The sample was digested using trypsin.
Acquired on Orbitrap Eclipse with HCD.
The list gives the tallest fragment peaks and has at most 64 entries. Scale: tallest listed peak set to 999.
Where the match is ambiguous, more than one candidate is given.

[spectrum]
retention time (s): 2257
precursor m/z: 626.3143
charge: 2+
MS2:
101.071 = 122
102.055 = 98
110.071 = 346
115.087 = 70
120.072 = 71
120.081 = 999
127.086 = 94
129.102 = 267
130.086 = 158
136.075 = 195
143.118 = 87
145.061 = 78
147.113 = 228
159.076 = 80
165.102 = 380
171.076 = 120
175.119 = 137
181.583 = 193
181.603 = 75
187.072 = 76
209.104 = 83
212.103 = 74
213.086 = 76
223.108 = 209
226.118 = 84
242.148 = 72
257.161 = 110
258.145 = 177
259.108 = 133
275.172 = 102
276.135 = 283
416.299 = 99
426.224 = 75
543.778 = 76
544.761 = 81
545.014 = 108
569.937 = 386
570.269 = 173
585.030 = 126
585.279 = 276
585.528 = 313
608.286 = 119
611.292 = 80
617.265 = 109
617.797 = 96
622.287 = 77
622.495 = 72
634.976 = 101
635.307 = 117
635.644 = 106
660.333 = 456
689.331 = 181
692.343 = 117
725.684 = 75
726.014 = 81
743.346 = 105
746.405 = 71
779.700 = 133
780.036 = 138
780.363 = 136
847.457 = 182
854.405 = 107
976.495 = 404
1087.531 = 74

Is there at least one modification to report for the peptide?
None to report.

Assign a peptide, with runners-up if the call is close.
FQETEQTIQK
Estimated confidence: confident
Competing matches: none in contention

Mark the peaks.
147.113  y1
275.172  y2
746.405  y6
847.457  y7
976.495  y8
276.135  b2
129.102  y1-H2O
130.086  y1-NH3
257.161  y2-H2O
258.145  y2-NH3
1087.531  y9-NH3
543.778  y9-H2O++
259.108  b2-NH3
617.797  precursor-NH3++
101.071  Imm-Q
102.055  Imm-E
120.081  Imm-F

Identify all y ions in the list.
y1, y2, y6, y7 and y8.

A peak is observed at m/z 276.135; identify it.
The identity of the m/z 276.135 peak is b2: the first 2 residues (FQ), charge 1+.